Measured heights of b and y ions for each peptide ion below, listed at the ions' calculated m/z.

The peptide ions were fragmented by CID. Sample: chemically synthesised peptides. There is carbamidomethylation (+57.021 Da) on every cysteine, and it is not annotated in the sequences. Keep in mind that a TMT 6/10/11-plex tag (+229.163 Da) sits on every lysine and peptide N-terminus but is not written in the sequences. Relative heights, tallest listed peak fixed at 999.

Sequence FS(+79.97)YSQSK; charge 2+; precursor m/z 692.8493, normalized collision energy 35
[841.462]=999 = y5
[678.398]=470 = y4
[463.308]=240 = y2
[376.276]=230 = y1
[591.366]=210 = y3
[377.239]=190 = b1
[544.237]=170 = b2
[1009.423]=90 = b6
[922.391]=80 = b5
[794.332]=40 = b4
[1008.460]=40 = y6
[707.300]=30 = b3

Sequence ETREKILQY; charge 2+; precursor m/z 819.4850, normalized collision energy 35
[728.948]=999 = b8²⁺
[640.382]=500 = y8²⁺
[664.919]=290 = b7²⁺
[608.377]=220 = b6²⁺
[551.835]=140 = b5²⁺
[893.566]=120 = y5
[745.404]=80 = b4
[1022.608]=60 = y6
[1279.757]=60 = y8
[1328.830]=60 = b7
[359.213]=50 = b1
[616.362]=50 = b3
[1215.746]=30 = b6
[589.858]=20 = y7²⁺
[460.260]=10 = b2
[536.308]=10 = y4
[1102.662]=10 = b5
[1178.709]=10 = y7

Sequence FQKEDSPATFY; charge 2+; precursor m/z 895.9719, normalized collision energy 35
[553.816]=999 = b5²⁺
[731.901]=490 = b9²⁺
[1106.625]=450 = b5
[805.435]=400 = b10²⁺
[681.377]=310 = b8²⁺
[1193.657]=150 = b6
[597.332]=120 = b6²⁺
[685.319]=100 = y6
[505.297]=60 = b2
[598.287]=50 = y5
[645.858]=40 = b7²⁺
[991.598]=40 = b4
[1361.747]=30 = b8
[377.239]=20 = b1
[862.555]=20 = b3
[1286.647]=20 = y9
[1414.705]=20 = y10
[1462.794]=10 = b9

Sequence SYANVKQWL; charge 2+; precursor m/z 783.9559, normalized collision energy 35
[625.369]=999 = b7²⁺
[718.409]=759 = b8²⁺
[561.340]=360 = b6²⁺
[625.858]=340 = y8²⁺
[803.498]=250 = y4
[665.346]=220 = b4
[1016.609]=220 = y6
[1087.646]=210 = y7
[764.414]=200 = b5
[1250.709]=170 = y8
[480.266]=150 = b2
[551.303]=140 = b3
[317.202]=110 = b1
[902.566]=100 = y5
[1121.672]=90 = b6
[451.787]=60 = y5²⁺
[1249.730]=40 = b7
[318.181]=10 = y2

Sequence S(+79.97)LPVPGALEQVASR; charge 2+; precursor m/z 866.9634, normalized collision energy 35
[1223.674]=999 = y12
[1027.553]=929 = y10
[706.374]=549 = b4
[1336.758]=240 = y13
[802.442]=200 = y7
[397.169]=110 = b1
[803.427]=110 = b5
[560.315]=100 = y5
[689.358]=70 = y6
[1173.612]=50 = b9
[1044.569]=40 = b8
[510.253]=30 = b2
[930.500]=30 = y9
[931.485]=30 = b7
[1400.739]=30 = b11
[333.188]=20 = y3
[432.257]=20 = y4
[873.479]=20 = y8
[1126.621]=20 = y11
[514.280]=10 = y10²⁺
[1301.670]=10 = b10
[1471.776]=10 = b12

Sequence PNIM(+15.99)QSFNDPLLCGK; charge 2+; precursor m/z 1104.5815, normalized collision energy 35
[916.549]=999 = y6
[1292.687]=425 = y9
[1063.544]=150 = b7
[593.328]=100 = y3
[433.297]=50 = y2
[554.350]=50 = b3
[706.412]=50 = y4
[1031.576]=50 = y7
[1145.619]=50 = y8
[1379.719]=50 = y10
[441.266]=25 = b2
[1615.835]=25 = b12

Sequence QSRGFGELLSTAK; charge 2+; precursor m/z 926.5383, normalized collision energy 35
[861.561]=999 = y6
[991.516]=909 = b7
[635.393]=749 = y4
[376.276]=729 = y1
[1251.715]=649 = y10
[1476.801]=649 = b12
[1217.684]=639 = b9
[748.477]=539 = y5
[1494.848]=480 = y12
[862.473]=460 = b6
[447.313]=360 = y2
[601.362]=350 = b3
[548.361]=340 = y3
[747.927]=260 = y12²⁺
[738.904]=240 = b12²⁺
[1047.625]=240 = y8
[1104.600]=230 = b8
[1405.764]=230 = b11
[1304.716]=210 = b10
[1194.693]=170 = y9
[358.229]=150 = b1
[805.452]=150 = b5
[990.603]=130 = y7
[703.385]=120 = b11²⁺
[704.411]=110 = y11²⁺
[496.262]=100 = b7²⁺
[652.862]=90 = b10²⁺
[609.346]=80 = b9²⁺
[445.261]=70 = b2
[658.383]=50 = b4
[1407.816]=50 = y11
[552.804]=40 = b8²⁺
[597.850]=20 = y9²⁺

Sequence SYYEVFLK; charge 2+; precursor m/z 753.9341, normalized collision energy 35
[636.428]=999 = y3
[772.371]=979 = b4
[735.497]=889 = y4
[376.276]=749 = y1
[871.440]=719 = b5
[1018.508]=619 = b6
[489.360]=569 = y2
[1131.592]=519 = b7
[1027.603]=430 = y6
[864.539]=410 = y5
[1190.666]=400 = y7
[480.266]=390 = b2
[643.329]=360 = b3
[317.202]=340 = b1
[514.305]=40 = y6²⁺

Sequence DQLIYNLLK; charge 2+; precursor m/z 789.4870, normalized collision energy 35
[879.550]=999 = y5
[699.424]=839 = b4
[586.340]=709 = b3
[376.276]=539 = y1
[992.634]=509 = y6
[716.487]=380 = y4
[1089.614]=380 = b7
[489.360]=360 = y2
[1202.698]=350 = b8
[473.256]=340 = b2
[345.197]=310 = b1
[862.487]=310 = b5
[976.530]=300 = b6
[1233.777]=260 = y8
[602.444]=220 = y3
[1105.718]=190 = y7

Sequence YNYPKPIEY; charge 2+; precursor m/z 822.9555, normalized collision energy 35
[732.419]=999 = b8²⁺
[562.829]=659 = b5²⁺
[975.571]=629 = y6
[667.897]=420 = b7²⁺
[670.340]=360 = b3
[507.276]=270 = b2
[1124.651]=190 = b5
[1252.677]=170 = y8
[1138.635]=140 = y7
[393.234]=130 = b1
[521.261]=60 = y4
[878.518]=60 = y5
[611.355]=50 = b6²⁺
[767.393]=30 = b4
[626.842]=10 = y8²⁺

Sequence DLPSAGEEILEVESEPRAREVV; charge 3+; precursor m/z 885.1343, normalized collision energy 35
[813.446]=999 = y14²⁺
[1098.561]=942 = y20²⁺
[1155.103]=829 = y21²⁺
[413.748]=754 = y7²⁺
[1028.510]=641 = b8
[345.197]=490 = b1
[770.425]=471 = b6
[458.281]=377 = b2
[635.841]=377 = y11²⁺
[521.786]=358 = y9²⁺
[1141.594]=320 = b9
[826.489]=302 = y7
[1050.034]=264 = y19²⁺
[713.403]=245 = b5
[1383.720]=226 = b11
[899.467]=207 = b7
[1254.678]=189 = b10
[1042.564]=170 = y9
[1041.034]=151 = b17²⁺
[573.336]=132 = y5
[642.366]=132 = b4
[1006.518]=132 = y18²⁺
[971.000]=113 = y17²⁺
[1611.832]=113 = b13
[1827.906]=113 = b15
[586.307]=94 = y10²⁺
[1270.675]=75 = y11
[346.197]=57 = y3
[555.334]=57 = b3
[756.904]=57 = y13²⁺
[1171.607]=57 = y10
[502.298]=38 = y4
[700.362]=38 = y12²⁺
[942.489]=38 = y16²⁺
[1076.552]=38 = b18²⁺
[1399.718]=38 = y12
[1482.789]=38 = b12
[478.270]=19 = y8²⁺
[955.532]=19 = y8
[1512.802]=19 = y13

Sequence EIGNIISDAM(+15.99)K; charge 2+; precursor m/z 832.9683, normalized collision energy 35
[1071.588]=999 = b8
[594.348]=666 = y3
[756.445]=500 = b5
[359.213]=333 = b1
[376.276]=333 = y1
[643.361]=333 = b4
[796.407]=333 = y5
[869.529]=333 = b6
[909.491]=333 = y6
[472.297]=166 = b2
[1193.640]=166 = y9